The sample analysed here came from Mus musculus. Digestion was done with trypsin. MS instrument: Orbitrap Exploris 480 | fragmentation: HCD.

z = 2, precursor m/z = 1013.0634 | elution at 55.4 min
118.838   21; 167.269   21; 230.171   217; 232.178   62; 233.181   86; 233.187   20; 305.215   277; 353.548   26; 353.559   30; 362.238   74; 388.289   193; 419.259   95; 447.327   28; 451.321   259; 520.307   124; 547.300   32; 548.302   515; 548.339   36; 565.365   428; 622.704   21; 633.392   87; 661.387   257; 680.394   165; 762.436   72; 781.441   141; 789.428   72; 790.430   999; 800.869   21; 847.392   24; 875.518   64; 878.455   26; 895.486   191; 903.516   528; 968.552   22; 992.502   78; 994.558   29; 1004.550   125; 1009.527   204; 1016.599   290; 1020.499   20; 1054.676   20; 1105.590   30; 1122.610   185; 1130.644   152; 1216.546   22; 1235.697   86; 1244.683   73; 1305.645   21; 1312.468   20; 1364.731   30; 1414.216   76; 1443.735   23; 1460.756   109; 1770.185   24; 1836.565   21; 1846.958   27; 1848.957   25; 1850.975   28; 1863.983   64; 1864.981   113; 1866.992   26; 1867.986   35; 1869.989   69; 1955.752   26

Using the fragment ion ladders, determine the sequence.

The uncharged mass of the precursor at m/z 1013.0634 (2+) is 2024.112 Da.

The y series goes from the C-terminus, and its starting value is water plus a proton (19.018):
y1 451.321: +432.303 = K(+304.21)
y2 565.365: +114.044 = N
y3 680.394: +115.029 = D
y4 781.441: +101.047 = T
y5 895.486: +114.045 = N
y6 1009.527: +114.041 = N
y7 1122.610: +113.083 = L/I
y8 1235.697: +113.087 = L/I
y9 1364.731: +129.034 = E
Last y ion to whole peptide (MH+): 660.39 = a stretch of undetermined residues

b series | from N-terminus | start H+ (1.007):
b1 362.238: +361.231 = G with the terminal +304.21
b2 419.259: +57.021 = G
b3 548.302: +129.043 = E
b4 661.387: +113.085 = L/I
b5 790.430: +129.043 = E
b6 903.516: +113.086 = L/I
b7 1016.599: +113.083 = L/I
b8 1130.644: +114.045 = N
b9 1244.683: +114.039 = N
b11 1460.756: +216.073 = a gap consistent with D + T, or E + S
Beyond the last b ion, up to the whole peptide (MH+, less water): 546.35 = a gap consistent with K(+304.21) + N

Answer: the peptide is [TMTpro]-GGEIEILNNTDNK[TMTpro], with calculated mass 2024.104 Da. The ladders do not distinguish L from I.

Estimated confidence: firm, 99%
Annotated peaks: 451.321 y1 | 565.365 y2 | 680.394 y3 | 781.441 y4 | 895.486 y5 | 1009.527 y6 | 1122.610 y7 | 1235.697 y8 | 1364.731 y9 | 362.238 b1 | 419.259 b2 | 548.302 b3 | 661.387 b4 | 790.430 b5 | 903.516 b6 | 1016.599 b7 | 1130.644 b8 | 1244.683 b9 | 1460.756 b11 | 548.339 y2-NH3 | 878.455 y5-NH3 | 992.502 y6-NH3 | 1105.590 y7-NH3 | 1443.735 b11-NH3 | 520.307 a3 | 633.392 a4 | 762.436 a5 | 875.518 a6 | 1004.550 precursor-NH3^2 | 305.215 cleaved tag